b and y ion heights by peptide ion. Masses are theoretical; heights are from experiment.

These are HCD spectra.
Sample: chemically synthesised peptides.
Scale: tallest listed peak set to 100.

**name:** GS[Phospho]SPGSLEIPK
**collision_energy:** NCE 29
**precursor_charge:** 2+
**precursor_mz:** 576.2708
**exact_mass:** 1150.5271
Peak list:
147.113 3 (y1)
244.166 41 (y2)
357.250 5 (y3)
420.745 100 (y8^2)
464.261 3 (y9^2)
486.292 4 (y4)
599.376 5 (y5)
686.408 7 (y6)
743.430 21 (y7)
840.483 61 (y8)
END

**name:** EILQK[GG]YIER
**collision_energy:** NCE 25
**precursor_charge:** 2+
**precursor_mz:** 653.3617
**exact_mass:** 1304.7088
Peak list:
175.119 21 (y1)
243.134 36 (b2)
304.162 24 (y2)
356.218 7 (b3)
417.246 19 (y3)
475.756 24 (y6^2)
484.277 11 (b4)
532.298 100 (y7^2)
580.309 50 (y4)
588.840 9 (y8^2)
726.414 8 (b5)
822.447 67 (y5)
889.478 6 (b6)
950.505 61 (y6)
1002.562 4 (b7)
1063.589 58 (y7)
1131.604 7 (b8)
END

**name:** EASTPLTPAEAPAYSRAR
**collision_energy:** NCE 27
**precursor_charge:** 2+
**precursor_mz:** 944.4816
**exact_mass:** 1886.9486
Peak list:
175.119 18 (y1)
389.167 9 (b4)
594.810 25 (y11^2)
599.304 5 (b6)
645.333 17 (y12^2)
700.351 11 (b7)
750.402 100 (y14^2)
800.926 20 (y15^2)
820.442 15 (y7)
844.442 14 (y16^2)
879.960 77 (y17^2)
891.480 43 (y8)
997.484 17 (b10)
1068.521 6 (b11)
1188.612 64 (y11)
1289.660 7 (y12)
1499.797 18 (y14)
1713.844 5 (b17)
END

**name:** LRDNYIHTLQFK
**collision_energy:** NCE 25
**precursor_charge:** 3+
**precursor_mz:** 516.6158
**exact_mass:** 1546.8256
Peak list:
147.113 25 (y1)
294.181 20 (y2)
385.219 15 (b3)
387.219 70 (y6^2)
422.240 10 (y3)
456.738 65 (b7^2)
499.262 15 (b4)
507.262 40 (b8^2)
535.324 20 (y4)
563.804 15 (b9^2)
582.314 20 (y9^2)
627.833 80 (b10^2)
636.372 80 (y5)
662.326 100 (b5)
701.367 30 (b11^2)
773.430 95 (y6)
775.410 90 (b6)
END

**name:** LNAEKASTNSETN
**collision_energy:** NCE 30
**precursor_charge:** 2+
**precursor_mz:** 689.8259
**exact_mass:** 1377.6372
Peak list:
133.061 62 (y1)
228.134 54 (b2)
234.108 100 (y2)
299.171 13 (b3)
428.214 11 (b4)
508.754 7 (b10^2)
573.275 7 (b11^2)
623.799 17 (b12^2)
627.346 20 (b6)
714.378 14 (b7)
929.469 19 (b9)
1016.501 13 (b10)
1080.480 12 (y10)
1145.543 27 (b11)
1151.517 25 (y11)
END

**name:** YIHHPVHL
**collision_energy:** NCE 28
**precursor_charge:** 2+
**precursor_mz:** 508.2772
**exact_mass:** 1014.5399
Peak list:
132.102 25 (y1)
269.161 66 (y2)
368.229 16 (y3)
370.204 100 (y6^2)
414.214 41 (b3)
465.282 49 (y4)
551.273 27 (b4)
602.341 32 (y5)
739.400 39 (y6)
747.394 39 (b6)
END

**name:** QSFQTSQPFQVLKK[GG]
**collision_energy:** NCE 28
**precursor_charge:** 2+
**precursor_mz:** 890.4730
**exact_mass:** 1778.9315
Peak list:
216.098 9 (b2)
261.156 22 (y1)
363.166 16 (b3)
389.251 38 (y2)
487.295 1 (y7^2)
491.225 6 (b4)
502.335 28 (y3)
592.273 5 (b5)
601.403 15 (y4)
679.305 5 (b6)
709.394 2 (y11^2)
729.462 8 (y5)
782.928 5 (y12^2)
807.363 7 (b7)
826.444 3 (y13^2)
876.530 5 (y6)
973.583 100 (y7)
1051.484 2 (b9)
1101.641 8 (y8)
1179.543 1 (b10)
1188.674 28 (y9)
1278.611 3 (b11)
1289.721 28 (y10)
1391.695 2 (b12)
1417.780 7 (y11)
1564.848 5 (y12)
END

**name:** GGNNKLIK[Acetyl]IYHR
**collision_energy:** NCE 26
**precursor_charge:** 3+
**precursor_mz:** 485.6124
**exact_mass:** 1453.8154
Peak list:
115.050 8 (b2)
156.593 3 (y2^2)
175.119 18 (y1)
229.093 3 (b3)
238.124 12 (y3^2)
292.661 3 (b6^2)
294.666 11 (y4^2)
312.178 25 (y2)
343.136 4 (b4)
349.203 2 (b7^2)
379.719 31 (y5^2)
434.256 21 (b8^2)
436.261 19 (y6^2)
471.231 8 (b5)
475.241 100 (y3)
490.798 3 (b9^2)
492.803 17 (y7^2)
556.851 15 (y8^2)
584.315 36 (b6)
588.325 86 (y4)
613.872 24 (y9^2)
640.859 3 (b11^2)
670.893 20 (y10^2)
697.399 36 (b7)
699.404 4 (y11^2)
758.431 44 (y5)
867.505 21 (b8)
871.515 9 (y6)
980.589 5 (b9)
984.599 4 (y7)
END

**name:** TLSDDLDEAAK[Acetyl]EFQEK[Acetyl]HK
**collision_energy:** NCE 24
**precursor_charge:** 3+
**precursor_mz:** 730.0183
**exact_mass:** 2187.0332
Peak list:
215.139 12 (b2)
302.171 1 (b3)
650.338 1 (y10^2)
714.859 2 (y11^2)
772.373 7 (y12^2)
828.915 5 (y13^2)
858.447 2 (y6)
886.429 6 (y14^2)
943.942 9 (y15^2)
987.458 100 (y16^2)
1044.000 2 (y17^2)
1157.595 2 (y8)
1228.632 1 (y9)
END